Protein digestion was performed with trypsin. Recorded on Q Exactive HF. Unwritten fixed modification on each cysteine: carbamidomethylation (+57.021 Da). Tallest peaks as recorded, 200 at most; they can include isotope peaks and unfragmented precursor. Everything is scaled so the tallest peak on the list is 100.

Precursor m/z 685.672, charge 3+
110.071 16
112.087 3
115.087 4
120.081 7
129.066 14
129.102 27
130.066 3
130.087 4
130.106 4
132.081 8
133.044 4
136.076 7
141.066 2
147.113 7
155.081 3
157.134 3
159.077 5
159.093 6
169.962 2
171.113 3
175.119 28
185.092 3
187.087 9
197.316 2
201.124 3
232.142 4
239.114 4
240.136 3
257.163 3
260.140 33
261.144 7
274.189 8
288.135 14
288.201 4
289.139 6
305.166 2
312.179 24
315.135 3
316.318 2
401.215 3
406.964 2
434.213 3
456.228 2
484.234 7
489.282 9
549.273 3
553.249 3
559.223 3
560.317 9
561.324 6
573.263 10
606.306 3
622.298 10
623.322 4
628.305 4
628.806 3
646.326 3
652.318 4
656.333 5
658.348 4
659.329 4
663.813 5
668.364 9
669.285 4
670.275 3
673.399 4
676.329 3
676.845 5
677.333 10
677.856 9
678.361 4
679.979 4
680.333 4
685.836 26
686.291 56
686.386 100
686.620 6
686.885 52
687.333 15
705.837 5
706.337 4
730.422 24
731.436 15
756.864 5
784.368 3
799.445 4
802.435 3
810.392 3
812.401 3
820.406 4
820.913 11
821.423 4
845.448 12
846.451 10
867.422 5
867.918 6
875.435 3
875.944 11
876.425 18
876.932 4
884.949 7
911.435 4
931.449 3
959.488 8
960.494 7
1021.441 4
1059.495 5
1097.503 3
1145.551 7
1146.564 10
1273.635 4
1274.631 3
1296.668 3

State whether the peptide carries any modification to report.
Yes, it has deamidation on N11.

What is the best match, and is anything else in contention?
TWQKTHQGENN[Deamidated]GLANSIR, probability 98%

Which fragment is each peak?
175.119 is y1; 288.201 is y2; 489.282 is y4; 560.317 is y5; 673.399 is y6; 730.422 is y7; 845.448 is y8; 959.488 is y9; 1145.551 is y11; 1273.635 is y12; 705.837 is y13²⁺; 820.406 is y15²⁺; 288.135 is b2; 484.234 is b8²⁺; 875.435 is y16-H2O²⁺; 875.944 is y16-NH3²⁺; 628.305 is b5-NH3; 260.140 is a2; 110.071 is immonium H; 112.087 is immonium R-NH3; 159.093 is immonium W; 261.144 is a2 13C; 289.139 is b2 13C; 561.324 is y5 13C; 706.337 is y13²⁺ 13C; 846.451 is y8 13C; 960.494 is y9 13C; 1146.564 is y11 13C; 1274.631 is y12 13C

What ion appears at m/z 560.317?
The ion y5 accounts for m/z 560.317: the last 5 residues (ANSIR), charge 1+.